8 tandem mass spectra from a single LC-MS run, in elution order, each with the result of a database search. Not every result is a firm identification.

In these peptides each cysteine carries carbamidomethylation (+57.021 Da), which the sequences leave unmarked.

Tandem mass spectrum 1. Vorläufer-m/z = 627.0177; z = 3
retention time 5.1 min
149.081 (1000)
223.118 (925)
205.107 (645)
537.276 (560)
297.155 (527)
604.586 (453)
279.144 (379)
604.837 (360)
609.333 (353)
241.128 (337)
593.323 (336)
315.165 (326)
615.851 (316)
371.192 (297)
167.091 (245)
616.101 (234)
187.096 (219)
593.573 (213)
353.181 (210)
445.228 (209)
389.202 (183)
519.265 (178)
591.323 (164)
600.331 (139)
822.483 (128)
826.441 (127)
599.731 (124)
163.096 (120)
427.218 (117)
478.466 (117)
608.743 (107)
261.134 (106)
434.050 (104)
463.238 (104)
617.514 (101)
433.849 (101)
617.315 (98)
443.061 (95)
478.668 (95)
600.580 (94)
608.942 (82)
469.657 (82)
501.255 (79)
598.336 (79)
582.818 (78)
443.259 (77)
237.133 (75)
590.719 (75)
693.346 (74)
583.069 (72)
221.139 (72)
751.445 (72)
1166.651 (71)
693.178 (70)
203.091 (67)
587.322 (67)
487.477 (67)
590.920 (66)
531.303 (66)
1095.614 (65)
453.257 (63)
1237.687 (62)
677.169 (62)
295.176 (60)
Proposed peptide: VKGGSAAAAASSVAAGKKGYK 90%
Mass error: -0.6 ppm
Matched intensity: 7%
Order not shown by the fragments: V1-K2, G3-A8, S11-V13, A15-K21
Assigned peaks:
591.323: b15-H2O++
822.483: y8
826.441: y19++
163.096: b4-NH3++
751.445: y7
1166.651: y12
1095.614: y11
1237.687: y13

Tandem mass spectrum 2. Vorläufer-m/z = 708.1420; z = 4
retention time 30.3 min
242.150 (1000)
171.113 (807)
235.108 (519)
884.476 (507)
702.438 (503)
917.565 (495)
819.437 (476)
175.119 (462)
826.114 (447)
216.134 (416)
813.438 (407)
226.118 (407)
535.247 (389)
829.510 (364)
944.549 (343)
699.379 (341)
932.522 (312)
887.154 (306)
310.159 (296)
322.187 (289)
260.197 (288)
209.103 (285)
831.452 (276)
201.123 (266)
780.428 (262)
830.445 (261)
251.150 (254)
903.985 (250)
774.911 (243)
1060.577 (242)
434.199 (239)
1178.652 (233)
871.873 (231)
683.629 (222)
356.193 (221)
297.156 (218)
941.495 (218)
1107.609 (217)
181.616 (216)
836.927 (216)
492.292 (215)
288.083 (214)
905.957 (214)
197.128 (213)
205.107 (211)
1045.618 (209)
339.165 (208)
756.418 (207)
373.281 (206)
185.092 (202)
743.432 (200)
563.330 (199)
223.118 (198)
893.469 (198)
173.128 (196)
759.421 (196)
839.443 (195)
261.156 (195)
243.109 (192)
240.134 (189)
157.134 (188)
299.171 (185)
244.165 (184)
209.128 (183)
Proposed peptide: VAALHAFSKVKCEETLQSKSLELLK 99%
Mass error: -2.9 ppm
Matched intensity: 29%
Order not shown by the fragments: V1-A2, L4-H5, S8-K11, E13-L16, S18-K19, S20-E22, L24-K25
Assigned peaks:
242.150: b3
171.113: b2
702.438: y6
917.565: y8
887.154: y23+++
322.187: int ALH
260.197: y2
1060.577: y18++
492.292: b5
1045.618: y9
756.418: y19+++
373.281: y3
563.330: b6
759.421: y13++
839.443: y14++

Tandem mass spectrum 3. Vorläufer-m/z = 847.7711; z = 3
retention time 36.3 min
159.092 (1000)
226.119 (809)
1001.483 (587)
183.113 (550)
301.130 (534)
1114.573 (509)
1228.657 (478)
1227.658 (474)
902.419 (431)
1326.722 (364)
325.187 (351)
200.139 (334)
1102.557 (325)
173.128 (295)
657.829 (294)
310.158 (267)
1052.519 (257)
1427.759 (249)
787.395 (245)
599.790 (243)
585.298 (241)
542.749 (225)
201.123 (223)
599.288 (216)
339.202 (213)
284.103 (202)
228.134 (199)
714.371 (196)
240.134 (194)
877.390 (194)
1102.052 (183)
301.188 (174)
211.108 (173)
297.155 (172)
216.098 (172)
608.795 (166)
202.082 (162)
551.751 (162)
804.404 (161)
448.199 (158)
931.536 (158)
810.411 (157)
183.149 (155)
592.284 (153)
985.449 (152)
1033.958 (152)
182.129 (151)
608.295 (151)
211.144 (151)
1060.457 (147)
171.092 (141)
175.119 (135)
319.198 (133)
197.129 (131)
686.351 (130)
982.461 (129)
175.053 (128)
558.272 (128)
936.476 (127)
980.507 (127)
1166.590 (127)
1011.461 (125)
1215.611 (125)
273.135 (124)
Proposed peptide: IPQVTMGYSHTVLLVDTTHEATK 99%
Mass error: -1.2 ppm
Matched intensity: 43%
Order not shown by the fragments: I1-P2, T5-M6, G7-T11, H19-E20, A21-K23
Assigned peaks:
1001.483: y9
1114.573: y10
1228.657: y11 isotope
1227.658: y11
902.419: y8
1326.722: y12
325.187: int PQV
1102.557: y20++ isotope
657.829: b12++
1052.519: y19++
787.395: y7
599.790: b11-H2O++ isotope
585.298: y5
599.288: b11-H2O++
339.202: b3
714.371: b13++
1102.052: y20++
301.188: y3-H2O
608.795: b11++ isotope
183.149: a2
608.295: b11++
211.144: b2
319.198: y3
686.351: y6
936.476: y17++

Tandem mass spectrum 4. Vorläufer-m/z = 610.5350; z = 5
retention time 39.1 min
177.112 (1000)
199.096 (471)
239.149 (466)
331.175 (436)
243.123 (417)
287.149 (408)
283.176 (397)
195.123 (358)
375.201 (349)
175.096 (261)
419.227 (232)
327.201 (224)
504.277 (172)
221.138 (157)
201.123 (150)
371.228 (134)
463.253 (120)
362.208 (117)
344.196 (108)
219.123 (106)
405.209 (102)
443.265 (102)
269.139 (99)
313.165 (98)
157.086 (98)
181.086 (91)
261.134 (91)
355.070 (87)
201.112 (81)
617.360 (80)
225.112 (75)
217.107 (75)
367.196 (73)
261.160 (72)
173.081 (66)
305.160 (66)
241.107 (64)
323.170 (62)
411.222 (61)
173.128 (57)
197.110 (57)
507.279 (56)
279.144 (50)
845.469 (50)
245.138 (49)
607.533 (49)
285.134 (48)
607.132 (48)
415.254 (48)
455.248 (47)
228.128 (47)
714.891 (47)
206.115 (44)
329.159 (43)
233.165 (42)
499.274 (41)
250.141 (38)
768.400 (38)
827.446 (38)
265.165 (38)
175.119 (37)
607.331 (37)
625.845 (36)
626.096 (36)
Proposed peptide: QLDYRFKTGTSTVLHTNIKDLLVTER 60%; or none of these 40%
Assigned peaks:
504.277: y4
405.209: y3
617.360: y5
845.469: y7
607.533: precursor-NH3^5 2nd isotope
607.132: precursor-NH3^5
175.119: y1
607.331: precursor-NH3^5 isotope

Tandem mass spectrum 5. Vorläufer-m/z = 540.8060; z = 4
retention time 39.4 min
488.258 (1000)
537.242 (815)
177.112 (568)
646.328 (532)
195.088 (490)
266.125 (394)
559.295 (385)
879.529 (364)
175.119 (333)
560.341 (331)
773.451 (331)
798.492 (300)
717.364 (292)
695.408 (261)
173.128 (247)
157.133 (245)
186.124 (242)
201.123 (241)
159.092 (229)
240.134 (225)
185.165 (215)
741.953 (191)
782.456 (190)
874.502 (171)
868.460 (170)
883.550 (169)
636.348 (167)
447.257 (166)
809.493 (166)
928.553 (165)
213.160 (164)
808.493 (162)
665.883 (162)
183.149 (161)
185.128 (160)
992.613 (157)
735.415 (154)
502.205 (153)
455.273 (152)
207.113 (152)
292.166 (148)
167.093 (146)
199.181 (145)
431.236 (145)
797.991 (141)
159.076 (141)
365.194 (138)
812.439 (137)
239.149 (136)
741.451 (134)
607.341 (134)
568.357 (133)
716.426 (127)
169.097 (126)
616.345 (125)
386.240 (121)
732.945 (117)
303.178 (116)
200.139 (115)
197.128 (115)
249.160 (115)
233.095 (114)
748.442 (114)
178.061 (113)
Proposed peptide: MTALKKALICTVLASAGQQR 99%
Mass error: +1.4 ppm
Matched intensity: 24%
Order not shown by the fragments: M1-T2, A3-T11
Assigned peaks:
488.258: y4
646.328: y6
559.295: y5
175.119: y1
717.364: y7
665.883: b12++
431.236: y3
812.439: y8-H2O
607.341: b11-H2O++
616.345: b11++
303.178: y2
233.095: b2
Apparently also in the isolation window: MKYILVTGGVISGVGK (3+), giving y5 447.257, y6 560.341, y8 716.426, b6 748.442, y9 773.451, y10 874.502

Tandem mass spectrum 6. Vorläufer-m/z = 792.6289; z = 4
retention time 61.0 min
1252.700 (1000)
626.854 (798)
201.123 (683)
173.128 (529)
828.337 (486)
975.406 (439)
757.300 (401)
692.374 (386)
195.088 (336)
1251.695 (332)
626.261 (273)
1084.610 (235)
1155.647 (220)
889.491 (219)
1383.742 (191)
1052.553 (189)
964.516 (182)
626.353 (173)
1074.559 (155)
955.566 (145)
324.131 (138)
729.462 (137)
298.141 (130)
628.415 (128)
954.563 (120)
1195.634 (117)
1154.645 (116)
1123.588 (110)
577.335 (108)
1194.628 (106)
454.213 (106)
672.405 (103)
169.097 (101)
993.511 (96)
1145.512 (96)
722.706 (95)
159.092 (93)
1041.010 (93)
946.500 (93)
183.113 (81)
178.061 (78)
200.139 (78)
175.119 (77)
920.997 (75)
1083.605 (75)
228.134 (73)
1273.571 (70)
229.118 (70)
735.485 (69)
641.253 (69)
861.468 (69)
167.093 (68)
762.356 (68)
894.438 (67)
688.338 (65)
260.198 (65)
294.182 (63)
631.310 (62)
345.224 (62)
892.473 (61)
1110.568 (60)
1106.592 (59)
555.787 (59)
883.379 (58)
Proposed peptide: GHETSELEAATHLFKGSVGAGLFAMGDCFK 90%
Mass error: +0.4 ppm
Matched intensity: 25%
Order not shown by the fragments: G1-H2, T4-E6, L7-E8, A9-F14, K15-V18, G19-A20, G21-L22, G26-D27, F29-K30
Assigned peaks:
828.337: y7
975.406: y8
757.300: y6
195.088: b2
626.261: y5
324.131: b3
454.213: y3
1145.512: y10
228.134: int VGA
1273.571: y12
641.253: b6
167.093: a2
762.356: b14++
294.182: y2
883.379: b8
Apparently also in the isolation window: YGIQVGLTNYAAAYCTGLLVAR (3+), giving y1 175.119, y3 345.224, y6 628.415, y7 729.462, y8 889.491, b9 946.500, y9 1052.553, y10 1123.588, y11 1194.628

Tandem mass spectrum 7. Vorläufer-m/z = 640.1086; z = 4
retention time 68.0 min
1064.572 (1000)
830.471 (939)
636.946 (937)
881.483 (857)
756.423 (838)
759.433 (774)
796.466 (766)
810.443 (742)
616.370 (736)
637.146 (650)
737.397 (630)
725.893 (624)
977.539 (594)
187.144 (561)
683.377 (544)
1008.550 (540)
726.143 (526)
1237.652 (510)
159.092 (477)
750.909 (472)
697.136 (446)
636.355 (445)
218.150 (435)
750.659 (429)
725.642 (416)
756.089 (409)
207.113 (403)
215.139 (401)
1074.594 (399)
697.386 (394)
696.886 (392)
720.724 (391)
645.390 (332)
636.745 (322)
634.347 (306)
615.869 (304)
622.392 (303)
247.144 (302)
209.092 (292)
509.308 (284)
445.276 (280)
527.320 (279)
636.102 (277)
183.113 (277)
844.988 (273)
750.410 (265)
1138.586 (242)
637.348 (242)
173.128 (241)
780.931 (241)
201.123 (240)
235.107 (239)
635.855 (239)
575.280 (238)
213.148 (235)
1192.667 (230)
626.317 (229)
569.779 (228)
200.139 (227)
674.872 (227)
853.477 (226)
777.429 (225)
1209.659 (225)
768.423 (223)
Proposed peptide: KYGLLERFTASVKSFANSINLAK 90%
Mass error: -0.4 ppm
Matched intensity: 33%
Order not shown by the fragments: G3-V12, S18-I19, N20-L21, A22-K23
Assigned peaks:
1064.572: y10
830.471: y8
756.423: y21+++ isotope
759.433: y7
810.443: y22+++
977.539: y9
683.377: b12++
636.355: precursor-NH3++++ 2nd isotope
218.150: y2
756.089: y21+++
645.390: y6
445.276: y4
636.102: precursor-NH3++++ isotope
201.123: y2-NH3
635.855: precursor-NH3++++
1192.667: y11
200.139: y2-H2O
674.872: b12-NH3++

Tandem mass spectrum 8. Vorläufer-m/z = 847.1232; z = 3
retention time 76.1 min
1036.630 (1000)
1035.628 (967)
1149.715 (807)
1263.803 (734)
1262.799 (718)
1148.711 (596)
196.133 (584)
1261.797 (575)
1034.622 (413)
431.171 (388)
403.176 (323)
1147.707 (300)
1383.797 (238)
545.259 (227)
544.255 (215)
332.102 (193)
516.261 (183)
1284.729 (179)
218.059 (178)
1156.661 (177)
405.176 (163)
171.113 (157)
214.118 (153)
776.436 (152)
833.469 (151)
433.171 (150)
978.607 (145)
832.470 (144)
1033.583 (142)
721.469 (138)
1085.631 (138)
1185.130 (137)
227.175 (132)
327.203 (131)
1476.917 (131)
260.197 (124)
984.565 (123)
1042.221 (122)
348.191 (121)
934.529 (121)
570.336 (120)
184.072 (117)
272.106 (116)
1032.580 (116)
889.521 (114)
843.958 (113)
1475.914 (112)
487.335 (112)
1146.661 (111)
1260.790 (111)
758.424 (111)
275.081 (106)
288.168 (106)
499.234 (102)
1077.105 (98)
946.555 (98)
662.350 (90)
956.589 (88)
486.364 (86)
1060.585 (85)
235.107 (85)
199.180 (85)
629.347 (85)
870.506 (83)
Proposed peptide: AVGCGQVEELIVQAENELILARK 90%
Mass error: +0.1 ppm
Matched intensity: 9%
Order not shown by the fragments: A1-V2, G3-V7, E8-I11, N16-I19, L20-K23
Assigned peaks:
1383.797: y12
1284.729: y11
1156.661: y10
171.113: b2
1085.631: y9
1185.130: y21++
934.529: y16++
487.335: y4
956.589: y8
Apparently also in the isolation window: GCGGVIIGSAVSFLILK (2+), giving b2 218.059, y2 260.197, b3 275.081, b4 332.102, b5 431.171, y4 486.364, b6 544.255, y10 1034.622, y11 1147.707, y12 1260.790

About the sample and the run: In terms of species, the sample is from Drosophila melanogaster. Recorded for this sample: material: ovary; genotype: transgenic Zucchini-TurboID; treatment: bait: Zucchini-TurboID; extract: streptavidin-enriched biotinylated peptides. Enzyme used for proteolysis: trypsin. Mass spectrometer Orbitrap Eclipse, fragmentation HCD.